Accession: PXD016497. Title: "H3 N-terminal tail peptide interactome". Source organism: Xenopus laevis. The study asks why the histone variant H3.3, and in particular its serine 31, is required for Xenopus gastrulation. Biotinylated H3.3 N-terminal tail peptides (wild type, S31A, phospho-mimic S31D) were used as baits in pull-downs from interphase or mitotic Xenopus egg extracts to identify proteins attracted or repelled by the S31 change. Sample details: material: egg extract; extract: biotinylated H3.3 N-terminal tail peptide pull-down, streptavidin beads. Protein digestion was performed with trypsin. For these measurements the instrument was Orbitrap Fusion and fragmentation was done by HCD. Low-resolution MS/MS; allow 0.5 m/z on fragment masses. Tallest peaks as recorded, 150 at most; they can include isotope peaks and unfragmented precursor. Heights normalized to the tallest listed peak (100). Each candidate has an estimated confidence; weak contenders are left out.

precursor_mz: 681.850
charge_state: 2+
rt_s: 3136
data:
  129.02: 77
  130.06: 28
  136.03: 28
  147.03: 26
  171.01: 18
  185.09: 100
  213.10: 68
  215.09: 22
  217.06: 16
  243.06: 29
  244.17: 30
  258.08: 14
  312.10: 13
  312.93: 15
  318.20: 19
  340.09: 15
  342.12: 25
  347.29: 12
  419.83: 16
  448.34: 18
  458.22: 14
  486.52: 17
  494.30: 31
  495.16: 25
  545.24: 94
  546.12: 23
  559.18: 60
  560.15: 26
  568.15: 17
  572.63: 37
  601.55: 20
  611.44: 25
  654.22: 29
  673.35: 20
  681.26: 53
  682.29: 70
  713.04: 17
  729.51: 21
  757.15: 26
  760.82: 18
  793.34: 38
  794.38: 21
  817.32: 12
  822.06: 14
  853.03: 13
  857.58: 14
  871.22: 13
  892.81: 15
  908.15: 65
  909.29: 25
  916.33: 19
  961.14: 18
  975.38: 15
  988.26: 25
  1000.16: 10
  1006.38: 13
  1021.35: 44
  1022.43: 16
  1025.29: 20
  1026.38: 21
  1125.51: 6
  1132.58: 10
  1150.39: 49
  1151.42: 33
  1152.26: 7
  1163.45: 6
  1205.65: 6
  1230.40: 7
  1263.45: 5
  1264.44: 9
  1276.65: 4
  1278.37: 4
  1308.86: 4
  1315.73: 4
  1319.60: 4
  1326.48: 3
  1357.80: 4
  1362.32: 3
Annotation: 185.09 = a2; 129.02 = y1-H2O; 213.10 = b2; 908.15 = y8; 1150.39 = y10; 1021.35 = y9; 793.34 = y7; 1151.42 = y10 M+1; 494.30 = y4; 147.03 = y1; 909.29 = y8 M+1; 342.12 = b3; 794.38 = y7 M+1; 1022.43 = y9 M+1; 347.29 = y3; 1263.45 = y11
Assignment: VLELDANNFEAK
Match confidence: secure, 99%
Modified residues: none | Formula: C60H95N15O21 | Calculated mass: 1361.6827 Da | Explained intensity: 35% | Bond coverage: 8 of 11 | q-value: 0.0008 | Protein: RNA polymerase II-associated protein 3 (rpap3, Q6NU95) | Position in protein: 226-237 | Organism: Xenopus laevis | Precursor neutral mass: 1361.685 Da